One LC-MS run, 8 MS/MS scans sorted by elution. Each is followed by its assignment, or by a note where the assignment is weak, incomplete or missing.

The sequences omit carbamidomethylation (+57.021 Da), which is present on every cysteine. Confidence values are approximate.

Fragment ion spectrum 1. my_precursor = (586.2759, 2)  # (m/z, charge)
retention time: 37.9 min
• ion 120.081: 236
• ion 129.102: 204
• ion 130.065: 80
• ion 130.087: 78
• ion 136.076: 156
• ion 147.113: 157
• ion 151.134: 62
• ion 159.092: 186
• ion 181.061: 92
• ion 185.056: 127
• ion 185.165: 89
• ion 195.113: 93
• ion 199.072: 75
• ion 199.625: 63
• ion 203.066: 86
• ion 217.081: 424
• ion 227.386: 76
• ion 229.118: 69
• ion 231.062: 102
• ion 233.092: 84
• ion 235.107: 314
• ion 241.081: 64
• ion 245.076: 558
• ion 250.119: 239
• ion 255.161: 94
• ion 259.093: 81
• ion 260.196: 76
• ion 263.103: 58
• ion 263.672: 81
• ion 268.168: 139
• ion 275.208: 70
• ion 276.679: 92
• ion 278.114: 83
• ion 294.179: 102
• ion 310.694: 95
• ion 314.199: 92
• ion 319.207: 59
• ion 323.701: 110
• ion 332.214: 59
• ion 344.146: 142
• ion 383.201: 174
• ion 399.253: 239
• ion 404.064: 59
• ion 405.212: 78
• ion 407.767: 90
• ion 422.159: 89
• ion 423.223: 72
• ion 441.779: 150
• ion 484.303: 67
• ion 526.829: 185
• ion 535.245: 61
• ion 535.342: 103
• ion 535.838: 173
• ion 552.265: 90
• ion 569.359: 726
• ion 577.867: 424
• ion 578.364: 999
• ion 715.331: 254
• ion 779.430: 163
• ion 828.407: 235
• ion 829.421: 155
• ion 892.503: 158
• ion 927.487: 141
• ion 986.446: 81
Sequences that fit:
- DEVIYEEFK (prob. 90%)
Measured neutral mass: 1170.537 Da
Cleavage: one end was not made by the enzyme
Peaks accounted for: 120.081 = immonium F, 129.102 = y1-H2O+, 130.087 = y1-NH3+, 136.076 = immonium Y, 147.113 = y1+, 217.081 = a2+, 245.076 = b2+, 294.179 = y2+, 344.146 = b3+, 405.212 = y3-H2O+, 423.223 = y3+, 535.245 = y4-NH3+, 552.265 = y4+, 715.331 = y5+, 828.407 = y6+, 927.487 = y7+

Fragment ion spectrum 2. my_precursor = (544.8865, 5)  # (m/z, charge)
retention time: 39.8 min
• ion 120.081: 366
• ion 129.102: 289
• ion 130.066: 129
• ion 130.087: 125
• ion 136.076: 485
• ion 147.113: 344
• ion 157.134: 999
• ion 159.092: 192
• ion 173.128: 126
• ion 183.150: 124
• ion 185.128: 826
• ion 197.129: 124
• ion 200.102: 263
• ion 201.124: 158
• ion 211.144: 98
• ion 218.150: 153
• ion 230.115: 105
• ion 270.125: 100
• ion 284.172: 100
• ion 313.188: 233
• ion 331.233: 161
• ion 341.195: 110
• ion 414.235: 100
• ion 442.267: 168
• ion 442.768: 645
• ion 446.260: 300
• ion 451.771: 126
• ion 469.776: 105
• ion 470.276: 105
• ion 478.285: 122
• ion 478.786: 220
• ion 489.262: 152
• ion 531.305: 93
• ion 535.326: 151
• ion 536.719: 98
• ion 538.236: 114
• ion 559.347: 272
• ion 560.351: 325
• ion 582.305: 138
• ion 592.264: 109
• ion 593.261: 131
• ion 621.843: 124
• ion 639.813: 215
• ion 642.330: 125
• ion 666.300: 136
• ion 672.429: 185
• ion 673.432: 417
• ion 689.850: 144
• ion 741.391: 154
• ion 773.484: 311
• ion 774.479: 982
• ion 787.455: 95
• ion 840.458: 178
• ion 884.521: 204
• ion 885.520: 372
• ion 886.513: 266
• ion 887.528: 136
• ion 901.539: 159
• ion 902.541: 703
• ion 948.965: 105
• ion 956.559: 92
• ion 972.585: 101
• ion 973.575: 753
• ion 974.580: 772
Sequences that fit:
- VPLADSLKPGTYTVDWHVVSVDGHK (prob. 99%)
Measured neutral mass: 2719.396 Da
Cleavage: one end was not made by the enzyme
Peaks accounted for: 129.102 = y1-H2O+, 130.087 = y1-NH3+, 136.076 = immonium Y, 147.113 = y1+, 159.092 = immonium W, 197.129 = b2+, 284.172 = y2+, 341.195 = y3+, 489.262 = y9++, 531.305 = b11-H2O++, 582.305 = y10++, 621.843 = b12++, 639.813 = y11++, 642.330 = y6+, 741.391 = y7+, 840.458 = y8+, 948.965 = y17++

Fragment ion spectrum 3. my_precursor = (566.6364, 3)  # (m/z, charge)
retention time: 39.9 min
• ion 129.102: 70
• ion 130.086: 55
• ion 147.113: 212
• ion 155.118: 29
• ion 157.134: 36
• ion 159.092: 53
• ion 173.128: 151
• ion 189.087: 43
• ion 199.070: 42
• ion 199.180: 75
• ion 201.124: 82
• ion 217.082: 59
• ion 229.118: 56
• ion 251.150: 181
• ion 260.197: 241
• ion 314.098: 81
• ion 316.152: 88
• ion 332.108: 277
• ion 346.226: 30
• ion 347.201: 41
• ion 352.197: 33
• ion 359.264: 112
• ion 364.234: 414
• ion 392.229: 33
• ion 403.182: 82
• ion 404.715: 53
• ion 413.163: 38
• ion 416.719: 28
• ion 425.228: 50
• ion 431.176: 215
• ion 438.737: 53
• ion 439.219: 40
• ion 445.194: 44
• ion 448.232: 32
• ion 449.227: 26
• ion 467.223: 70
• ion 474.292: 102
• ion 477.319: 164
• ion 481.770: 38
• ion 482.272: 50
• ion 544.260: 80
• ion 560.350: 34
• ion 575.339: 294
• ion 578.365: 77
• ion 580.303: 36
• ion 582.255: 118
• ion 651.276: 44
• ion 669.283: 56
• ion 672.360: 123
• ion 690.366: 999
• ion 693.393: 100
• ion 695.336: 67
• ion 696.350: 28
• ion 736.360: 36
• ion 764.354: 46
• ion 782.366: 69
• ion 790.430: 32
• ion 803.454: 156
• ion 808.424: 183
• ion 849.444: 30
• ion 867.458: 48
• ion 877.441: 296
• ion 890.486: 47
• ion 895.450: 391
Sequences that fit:
- IIHLTDDSLDTDVLK (prob. 75%)
Measured neutral mass: 1696.887 Da
Peaks accounted for: 129.102 = y1-H2O+, 130.086 = y1-NH3+, 147.113 = y1+, 173.128 = int(SL-CO), 189.087 = int(TD-CO), 199.070 = int(TD-H2O), 199.180 = a2+, 201.124 = int(SL), 217.082 = int(TD), 229.118 = int(LD), 251.150 = int(IH), 260.197 = y2+, 314.098 = int(TDD-H2O), 316.152 = int(DSL), 332.108 = int(TDD), 346.226 = b3-H2O+, 347.201 = b6++, 352.197 = int(HLT), 359.264 = y3+, 364.234 = b3+, 404.715 = b7++, 431.176 = int(DDSL), 445.194 = int(LTDD), 448.232 = b8++, 467.223 = int(HLTD), 474.292 = y4+, 477.319 = b4+, 560.350 = b5-H2O+, 575.339 = y5+, 578.365 = b5+, 672.360 = y6-H2O+, 690.366 = y6+, 693.393 = b6+, 736.360 = y13++, 803.454 = y7+, 808.424 = b7+, 867.458 = a8+, 877.441 = b8-H2O+, 890.486 = y8+, 895.450 = b8+

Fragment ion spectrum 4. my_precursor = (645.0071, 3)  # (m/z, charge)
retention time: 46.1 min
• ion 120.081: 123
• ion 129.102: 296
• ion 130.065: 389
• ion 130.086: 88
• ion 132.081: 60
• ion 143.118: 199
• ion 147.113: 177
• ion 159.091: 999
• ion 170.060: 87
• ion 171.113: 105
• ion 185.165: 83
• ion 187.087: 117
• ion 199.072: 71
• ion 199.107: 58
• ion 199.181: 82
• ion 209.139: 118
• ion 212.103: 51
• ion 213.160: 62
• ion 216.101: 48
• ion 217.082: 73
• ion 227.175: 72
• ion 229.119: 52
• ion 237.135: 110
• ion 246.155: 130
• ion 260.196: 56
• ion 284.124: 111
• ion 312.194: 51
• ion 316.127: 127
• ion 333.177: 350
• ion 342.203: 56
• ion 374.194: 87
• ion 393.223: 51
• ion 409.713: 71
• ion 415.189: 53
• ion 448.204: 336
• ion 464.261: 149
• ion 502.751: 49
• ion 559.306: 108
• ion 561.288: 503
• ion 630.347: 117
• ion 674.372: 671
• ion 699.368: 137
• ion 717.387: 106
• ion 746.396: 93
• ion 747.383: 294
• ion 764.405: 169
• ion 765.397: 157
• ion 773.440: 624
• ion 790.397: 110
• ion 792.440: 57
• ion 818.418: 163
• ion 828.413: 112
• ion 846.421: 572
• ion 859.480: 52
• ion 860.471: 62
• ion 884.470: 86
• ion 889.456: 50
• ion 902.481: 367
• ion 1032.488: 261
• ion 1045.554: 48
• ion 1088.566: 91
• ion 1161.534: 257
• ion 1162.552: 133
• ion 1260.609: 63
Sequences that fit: unknown
Measured neutral mass: 1931.999 Da

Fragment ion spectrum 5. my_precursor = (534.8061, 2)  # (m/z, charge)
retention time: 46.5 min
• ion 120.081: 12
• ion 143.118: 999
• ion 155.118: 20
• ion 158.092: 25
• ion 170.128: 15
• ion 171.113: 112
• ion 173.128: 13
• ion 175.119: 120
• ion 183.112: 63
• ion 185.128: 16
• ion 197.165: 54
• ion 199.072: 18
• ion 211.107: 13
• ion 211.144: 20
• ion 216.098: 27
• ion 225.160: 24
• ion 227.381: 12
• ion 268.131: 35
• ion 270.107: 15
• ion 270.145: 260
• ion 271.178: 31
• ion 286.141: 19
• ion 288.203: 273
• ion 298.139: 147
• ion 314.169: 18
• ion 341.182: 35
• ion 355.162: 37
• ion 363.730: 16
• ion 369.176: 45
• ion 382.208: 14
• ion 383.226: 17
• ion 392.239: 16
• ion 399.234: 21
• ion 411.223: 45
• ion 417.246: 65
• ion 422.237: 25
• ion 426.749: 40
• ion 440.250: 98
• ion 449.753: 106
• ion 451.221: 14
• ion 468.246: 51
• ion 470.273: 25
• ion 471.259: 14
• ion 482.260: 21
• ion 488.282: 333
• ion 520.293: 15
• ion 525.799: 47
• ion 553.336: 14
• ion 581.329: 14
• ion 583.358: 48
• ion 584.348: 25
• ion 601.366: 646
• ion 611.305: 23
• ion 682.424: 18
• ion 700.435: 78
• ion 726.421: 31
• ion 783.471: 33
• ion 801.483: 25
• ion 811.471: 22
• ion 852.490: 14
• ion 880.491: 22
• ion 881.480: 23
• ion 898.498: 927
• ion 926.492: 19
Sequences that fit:
- GIDT[Dehydrated]VLAELR (prob. 70%)
- GID[Dehydrated]TVLAELR (prob. 20%)
Measured neutral mass: 1067.598 Da
Peaks accounted for (top candidate): 143.118 = a2+, 155.118 = int(T[Dehydrated]V-CO), 158.092 = y1-NH3+, 171.113 = b2+, 175.119 = y1+, 183.112 = int(T[Dehydrated]V), 185.128 = int(LA), 199.072 = int(DT[Dehydrated]), 268.131 = b3-H2O+, 271.178 = y2-NH3+, 286.141 = b3+, 288.203 = y2+, 298.139 = int(DT[Dehydrated]V), 314.169 = int(LAE), 341.182 = a4+, 369.176 = b4+, 392.239 = y7++, 399.234 = y3-H2O+, 411.223 = int(IDT[Dehydrated]V), 417.246 = y3+, 440.250 = a5+, 449.753 = y8++, 468.246 = b5+, 470.273 = y4-H2O+, 471.259 = y4-NH3+, 488.282 = y4+, 525.799 = parent-H2O++, 553.336 = a6+, 581.329 = b6+, 583.358 = y5-H2O+, 601.366 = y5+, 682.424 = y6-H2O+, 700.435 = y6+, 783.471 = y7+, 880.491 = y8-H2O+, 881.480 = y8-NH3+, 898.498 = y8+

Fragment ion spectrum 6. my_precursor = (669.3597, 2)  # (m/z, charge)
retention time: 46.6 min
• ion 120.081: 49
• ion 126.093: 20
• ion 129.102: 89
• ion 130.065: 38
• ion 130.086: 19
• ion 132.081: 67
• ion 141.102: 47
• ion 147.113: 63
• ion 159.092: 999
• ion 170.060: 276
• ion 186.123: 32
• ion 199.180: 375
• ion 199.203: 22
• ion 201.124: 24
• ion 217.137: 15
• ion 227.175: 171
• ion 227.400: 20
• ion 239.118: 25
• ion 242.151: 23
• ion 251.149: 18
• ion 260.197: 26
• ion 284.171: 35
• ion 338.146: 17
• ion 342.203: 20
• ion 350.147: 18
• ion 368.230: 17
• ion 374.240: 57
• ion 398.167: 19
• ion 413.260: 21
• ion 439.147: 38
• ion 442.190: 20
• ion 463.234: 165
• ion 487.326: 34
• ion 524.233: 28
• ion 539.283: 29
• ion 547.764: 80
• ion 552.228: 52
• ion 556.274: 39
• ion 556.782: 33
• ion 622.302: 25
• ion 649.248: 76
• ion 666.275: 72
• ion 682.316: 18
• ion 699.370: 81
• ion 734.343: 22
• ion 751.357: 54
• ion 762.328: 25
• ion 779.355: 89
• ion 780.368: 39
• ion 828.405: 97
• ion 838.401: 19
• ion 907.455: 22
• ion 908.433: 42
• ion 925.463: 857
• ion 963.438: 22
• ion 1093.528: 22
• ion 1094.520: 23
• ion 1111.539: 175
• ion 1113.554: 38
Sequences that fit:
- IIWPEN[Ammonia-loss]DINLK (prob. 75%)
Measured neutral mass: 1336.705 Da
Peaks accounted for: 129.102 = y1-H2O+, 130.086 = y1-NH3+, 147.113 = y1+, 159.092 = immonium W, 199.180 = a2+, 227.175 = b2+, 260.197 = y2+, 374.240 = y3+, 413.260 = b3+, 439.147 = int(PEN[Ammonia-loss]D), 463.234 = y8++, 487.326 = y4+, 547.764 = y9-NH3++, 552.228 = int(PEN[Ammonia-loss]DI), 556.274 = y9++, 666.275 = int(PEN[Ammonia-loss]DIN), 699.370 = y6+, 828.405 = y7+, 907.455 = y8-H2O+, 908.433 = y8-NH3+, 925.463 = y8+, 1093.528 = y9-H2O+, 1094.520 = y9-NH3+, 1111.539 = y9+

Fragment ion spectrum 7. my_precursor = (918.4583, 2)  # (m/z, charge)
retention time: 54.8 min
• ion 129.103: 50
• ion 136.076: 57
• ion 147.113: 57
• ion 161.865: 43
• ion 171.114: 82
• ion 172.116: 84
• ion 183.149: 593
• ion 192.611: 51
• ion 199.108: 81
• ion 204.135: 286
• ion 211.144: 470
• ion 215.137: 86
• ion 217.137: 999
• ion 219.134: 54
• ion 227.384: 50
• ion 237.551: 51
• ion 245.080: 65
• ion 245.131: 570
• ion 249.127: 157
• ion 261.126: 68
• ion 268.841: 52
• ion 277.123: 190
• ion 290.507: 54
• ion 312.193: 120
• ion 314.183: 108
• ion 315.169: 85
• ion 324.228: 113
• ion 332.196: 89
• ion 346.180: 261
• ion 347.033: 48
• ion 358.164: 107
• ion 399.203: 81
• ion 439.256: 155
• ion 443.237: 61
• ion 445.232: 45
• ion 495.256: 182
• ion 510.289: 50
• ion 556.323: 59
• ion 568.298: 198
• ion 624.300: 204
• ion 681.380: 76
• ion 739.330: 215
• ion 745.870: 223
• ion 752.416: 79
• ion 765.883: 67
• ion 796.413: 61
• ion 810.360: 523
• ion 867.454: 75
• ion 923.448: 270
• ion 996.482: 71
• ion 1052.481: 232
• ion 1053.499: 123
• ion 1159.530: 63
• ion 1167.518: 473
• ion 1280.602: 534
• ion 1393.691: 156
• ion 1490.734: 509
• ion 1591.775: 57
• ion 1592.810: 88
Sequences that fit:
- MITPILDEIADEYQGK (prob. 75%)
Measured neutral mass: 1834.902 Da
Peaks accounted for: 129.103 = y1-H2O+, 136.076 = immonium Y, 147.113 = y1+, 171.114 = int(TP-CO), 183.149 = int(PI-CO), 199.108 = int(TP), 204.135 = y2+, 211.144 = int(PI), 215.137 = int(IT), 217.137 = a2+, 245.131 = b2+, 312.193 = int(ITP), 314.183 = y3-H2O+, 315.169 = y3-NH3+, 324.228 = int(PIL), 332.196 = y3+, 346.180 = b3+, 358.164 = int(LDE), 439.256 = int(PILD), 443.237 = b4+, 495.256 = y4+, 556.323 = b5+, 568.298 = int(PILDE), 624.300 = y5+, 681.380 = int(PILDEI), 739.330 = y6+, 745.870 = y13++, 810.360 = y7+, 923.448 = y8+, 1052.481 = y9+, 1167.518 = y10+, 1280.602 = y11+, 1393.691 = y12+, 1490.734 = y13+, 1591.775 = y14+

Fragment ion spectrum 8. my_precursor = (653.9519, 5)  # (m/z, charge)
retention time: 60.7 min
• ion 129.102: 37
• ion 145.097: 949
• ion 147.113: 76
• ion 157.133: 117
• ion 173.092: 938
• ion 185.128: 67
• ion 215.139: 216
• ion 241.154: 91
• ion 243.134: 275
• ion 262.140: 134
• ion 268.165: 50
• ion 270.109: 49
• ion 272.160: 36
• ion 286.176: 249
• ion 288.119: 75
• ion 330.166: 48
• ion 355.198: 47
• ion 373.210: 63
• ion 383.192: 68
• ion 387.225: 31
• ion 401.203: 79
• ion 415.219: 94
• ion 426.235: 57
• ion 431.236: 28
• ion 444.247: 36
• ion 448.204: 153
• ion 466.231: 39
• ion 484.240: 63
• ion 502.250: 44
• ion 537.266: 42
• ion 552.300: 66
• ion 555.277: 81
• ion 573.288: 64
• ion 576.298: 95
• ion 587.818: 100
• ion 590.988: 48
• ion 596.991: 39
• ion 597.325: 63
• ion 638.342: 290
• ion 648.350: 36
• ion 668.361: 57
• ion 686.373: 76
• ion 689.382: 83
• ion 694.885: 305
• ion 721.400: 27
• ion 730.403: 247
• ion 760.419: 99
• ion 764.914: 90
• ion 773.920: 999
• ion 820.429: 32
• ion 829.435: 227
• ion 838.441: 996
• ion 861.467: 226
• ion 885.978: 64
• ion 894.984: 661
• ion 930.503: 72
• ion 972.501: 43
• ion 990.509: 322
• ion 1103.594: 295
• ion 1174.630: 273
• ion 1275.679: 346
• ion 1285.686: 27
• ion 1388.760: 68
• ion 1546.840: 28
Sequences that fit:
- LLVAAQAVPRHQEETYRQALENVSTWVR via the M+1 peak (prob. 60%)
Measured neutral mass: 3264.723 Da (M+1 peak)
Peaks accounted for: 272.160 = y4-H2O++, 431.236 = y7++, 552.300 = y9++, 587.818 = y10++, 648.350 = y5+, 721.400 = b19+++, 861.467 = y7+, 894.984 = b16-H2O++, 972.501 = y8-H2O+, 990.509 = y8+, 1103.594 = y9+, 1174.630 = y10+

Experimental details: Species in the dataset: Escherichia coli and Saccharomyces cerevisiae. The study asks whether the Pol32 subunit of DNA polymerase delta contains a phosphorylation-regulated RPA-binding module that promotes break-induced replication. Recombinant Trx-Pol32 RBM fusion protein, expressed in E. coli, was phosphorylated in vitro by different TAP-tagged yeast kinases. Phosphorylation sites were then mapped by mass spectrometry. Sample details: material: recombinant Trx-Pol32 RBM (aa 248-264) fusion protein expressed in E. coli; treatment: in vitro kinase reaction with TAP-tagged Rim11. Digestion of the proteins employed trypsin. Acquired on Orbitrap Exploris 480 with HCD.